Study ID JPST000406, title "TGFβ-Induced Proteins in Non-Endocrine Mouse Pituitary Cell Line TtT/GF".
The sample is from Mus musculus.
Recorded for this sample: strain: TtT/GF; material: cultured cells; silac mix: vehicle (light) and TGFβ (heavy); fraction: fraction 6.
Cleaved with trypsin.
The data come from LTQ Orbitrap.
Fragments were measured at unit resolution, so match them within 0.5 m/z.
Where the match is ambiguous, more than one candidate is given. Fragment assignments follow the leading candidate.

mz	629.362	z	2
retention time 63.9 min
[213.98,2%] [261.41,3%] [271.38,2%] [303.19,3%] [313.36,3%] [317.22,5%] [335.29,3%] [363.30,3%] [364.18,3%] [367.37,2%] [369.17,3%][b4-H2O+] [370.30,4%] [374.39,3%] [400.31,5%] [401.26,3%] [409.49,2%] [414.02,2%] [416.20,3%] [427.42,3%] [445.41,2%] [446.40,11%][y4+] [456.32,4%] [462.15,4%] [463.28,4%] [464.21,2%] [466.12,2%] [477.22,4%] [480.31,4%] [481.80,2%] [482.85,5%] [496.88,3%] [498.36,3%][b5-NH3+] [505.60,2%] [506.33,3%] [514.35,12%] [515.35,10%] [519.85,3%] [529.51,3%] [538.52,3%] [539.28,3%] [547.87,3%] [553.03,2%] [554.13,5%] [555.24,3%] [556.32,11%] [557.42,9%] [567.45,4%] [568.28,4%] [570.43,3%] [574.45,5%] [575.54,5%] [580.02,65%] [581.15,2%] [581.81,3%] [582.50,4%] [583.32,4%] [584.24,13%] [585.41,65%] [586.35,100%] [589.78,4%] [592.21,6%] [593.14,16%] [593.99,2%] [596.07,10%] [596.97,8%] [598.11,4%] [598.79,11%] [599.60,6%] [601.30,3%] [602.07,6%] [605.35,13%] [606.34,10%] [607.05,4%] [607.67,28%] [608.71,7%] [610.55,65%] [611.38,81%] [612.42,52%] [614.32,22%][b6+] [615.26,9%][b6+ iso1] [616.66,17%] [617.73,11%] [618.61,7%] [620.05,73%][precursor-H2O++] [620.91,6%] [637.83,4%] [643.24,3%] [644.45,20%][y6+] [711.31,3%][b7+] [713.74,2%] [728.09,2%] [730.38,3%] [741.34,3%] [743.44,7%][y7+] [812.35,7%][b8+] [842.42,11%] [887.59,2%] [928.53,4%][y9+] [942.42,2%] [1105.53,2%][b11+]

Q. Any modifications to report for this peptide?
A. Yes (a heavy SILAC label on K12).

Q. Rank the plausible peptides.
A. DLTGQVPTPPVK(+6.02) (95%)

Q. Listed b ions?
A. b6, b7, b8 and b11.